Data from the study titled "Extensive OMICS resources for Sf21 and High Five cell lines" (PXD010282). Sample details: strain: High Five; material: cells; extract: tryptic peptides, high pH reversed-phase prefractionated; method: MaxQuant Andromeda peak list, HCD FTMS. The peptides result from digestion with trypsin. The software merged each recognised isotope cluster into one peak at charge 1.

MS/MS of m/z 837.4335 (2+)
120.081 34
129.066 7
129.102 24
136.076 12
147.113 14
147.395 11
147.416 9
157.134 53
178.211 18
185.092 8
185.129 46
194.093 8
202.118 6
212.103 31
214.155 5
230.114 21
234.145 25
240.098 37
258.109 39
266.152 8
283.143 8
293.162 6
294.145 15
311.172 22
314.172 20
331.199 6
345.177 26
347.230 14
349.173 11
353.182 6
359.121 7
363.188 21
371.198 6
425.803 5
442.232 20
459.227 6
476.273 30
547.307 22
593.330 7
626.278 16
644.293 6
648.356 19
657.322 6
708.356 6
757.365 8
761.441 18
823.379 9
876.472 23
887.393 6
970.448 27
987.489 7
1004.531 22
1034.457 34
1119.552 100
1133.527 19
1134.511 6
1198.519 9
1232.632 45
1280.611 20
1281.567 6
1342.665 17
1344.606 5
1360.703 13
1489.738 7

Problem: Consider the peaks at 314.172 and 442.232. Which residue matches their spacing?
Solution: The spacing comes out at 128.060. That corresponds to glutamine (Q), residue mass 128.059.

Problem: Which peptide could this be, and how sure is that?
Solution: AIEQIDQDLTAIESK [confident]

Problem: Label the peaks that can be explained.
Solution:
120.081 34 none
129.066 7 none
129.102 24 y1-H2O
136.076 12 none
147.113 14 y1
147.395 11 none
147.416 9 none
157.134 53 a2
178.211 18 none
185.092 8 none
185.129 46 b2
194.093 8 none
202.118 6 none
212.103 31 none
214.155 5 none
230.114 21 int EQ-CO
234.145 25 y2
240.098 37 int EQ-H2O
258.109 39 int EQ
266.152 8 none
283.143 8 none
293.162 6 none
294.145 15 none
311.172 22 none
314.172 20 b3
331.199 6 none
345.177 26 y3-H2O
347.230 14 none
349.173 11 none
353.182 6 none
359.121 7 int DQD
363.188 21 y3
371.198 6 none
425.803 5 none
442.232 20 b4
459.227 6 none
476.273 30 y4
547.307 22 y5
593.330 7 none
626.278 16 none
644.293 6 none
648.356 19 y6
657.322 6 none
708.356 6 none
757.365 8 none
761.441 18 y7
823.379 9 none
876.472 23 y8
887.393 6 none
970.448 27 none
987.489 7 y9-NH3
1004.531 22 y9
1034.457 34 none
1119.552 100 y10
1133.527 19 none
1134.511 6 none
1198.519 9 none
1232.632 45 y11
1280.611 20 none
1281.567 6 none
1342.665 17 none
1344.606 5 none
1360.703 13 y12
1489.738 7 y13

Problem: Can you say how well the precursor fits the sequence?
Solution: Theoretical m/z 837.4332; mass error +0.3 ppm.

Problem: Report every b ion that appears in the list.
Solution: b2, b3 and b4.

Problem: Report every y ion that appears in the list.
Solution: y1, y2, y3, y4, y5, y6, y7, y8, y9, y10, y11, y12 and y13.

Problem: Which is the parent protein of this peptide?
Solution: Helicase SKI2W (LOC113499093, A0A7E5W3N4, Trichoplusia ni), residues 1137 to 1151.